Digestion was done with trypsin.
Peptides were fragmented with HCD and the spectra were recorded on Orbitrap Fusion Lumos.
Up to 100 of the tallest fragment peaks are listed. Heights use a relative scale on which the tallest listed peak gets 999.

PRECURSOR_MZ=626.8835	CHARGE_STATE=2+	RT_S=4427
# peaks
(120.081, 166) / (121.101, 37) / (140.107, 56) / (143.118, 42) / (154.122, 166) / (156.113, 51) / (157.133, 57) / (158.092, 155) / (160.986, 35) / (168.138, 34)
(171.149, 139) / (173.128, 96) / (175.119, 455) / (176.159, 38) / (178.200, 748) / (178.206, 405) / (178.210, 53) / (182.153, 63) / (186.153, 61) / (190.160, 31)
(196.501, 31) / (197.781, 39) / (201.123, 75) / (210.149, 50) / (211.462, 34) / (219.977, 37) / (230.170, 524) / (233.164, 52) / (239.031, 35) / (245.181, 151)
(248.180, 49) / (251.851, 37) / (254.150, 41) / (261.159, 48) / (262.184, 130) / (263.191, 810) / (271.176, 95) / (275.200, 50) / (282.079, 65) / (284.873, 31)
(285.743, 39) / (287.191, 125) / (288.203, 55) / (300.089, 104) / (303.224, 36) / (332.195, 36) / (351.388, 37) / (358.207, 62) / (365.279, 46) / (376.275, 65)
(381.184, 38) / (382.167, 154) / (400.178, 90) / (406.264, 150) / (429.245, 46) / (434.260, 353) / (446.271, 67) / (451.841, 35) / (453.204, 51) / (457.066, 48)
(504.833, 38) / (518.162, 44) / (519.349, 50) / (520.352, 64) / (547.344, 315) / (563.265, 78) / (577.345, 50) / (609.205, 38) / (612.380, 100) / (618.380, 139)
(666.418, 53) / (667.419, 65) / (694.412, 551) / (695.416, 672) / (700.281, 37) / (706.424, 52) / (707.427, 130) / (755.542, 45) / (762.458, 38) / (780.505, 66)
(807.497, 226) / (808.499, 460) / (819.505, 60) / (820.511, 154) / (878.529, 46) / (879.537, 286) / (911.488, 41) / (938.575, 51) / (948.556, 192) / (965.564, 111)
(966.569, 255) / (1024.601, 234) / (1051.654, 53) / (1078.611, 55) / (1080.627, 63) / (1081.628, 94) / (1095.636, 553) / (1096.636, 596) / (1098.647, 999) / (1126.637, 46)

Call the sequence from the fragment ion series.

A neutral mass of 1251.752 Da follows from the precursor at m/z 626.8835 with charge 2+.

In the y series, reading runs from the C-terminus and begins at water plus a proton (19.018):
y1 175.119: +156.101 = R
y2 288.203: +113.084 = L/I
y4 446.271: +158.068 = tentatively A + S, or G + T, order unknown
y6 706.424: +260.153 = tentatively F + L/I, order unknown
y7 819.505: +113.081 = L/I
y8 966.569: +147.064 = F
Last y ion to MH+: 286.19 = G with the terminal +229.16

b ions read from the N-terminal end; the starting point is a proton (1.007):
b1 287.191: +286.184 = G with the terminal +229.16
b2 434.260: +147.069 = F
b3 547.344: +113.084 = L/I
b4 694.412: +147.068 = F
b5 807.497: +113.085 = L/I
b6 878.529: +71.032 = A
b7 965.564: +87.035 = S
Interval from the last b ion to the full peptide (MH+ less H2O): 269.19 = tentatively L/I + R, order unknown

The matched peptide is [+229.1629]-GFIFLASLR, calculated mass 1251.754 Da. These steps cannot tell L from I.

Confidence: near certain
Ions assigned: 175.119 is y1, 288.203 is y2, 446.271 is y4, 706.424 is y6, 819.505 is y7, 966.569 is y8, 287.191 is b1, 434.260 is b2, 547.344 is b3, 694.412 is b4, 807.497 is b5, 878.529 is b6, 965.564 is b7, 158.092 is y1-NH3, 271.176 is y2-NH3, 358.207 is y3-NH3, 429.245 is y4-NH3, 406.264 is a2, 519.349 is a3, 666.418 is a4, 332.195 is internal FLA, 120.081 is immonium F, 230.170 is whole tag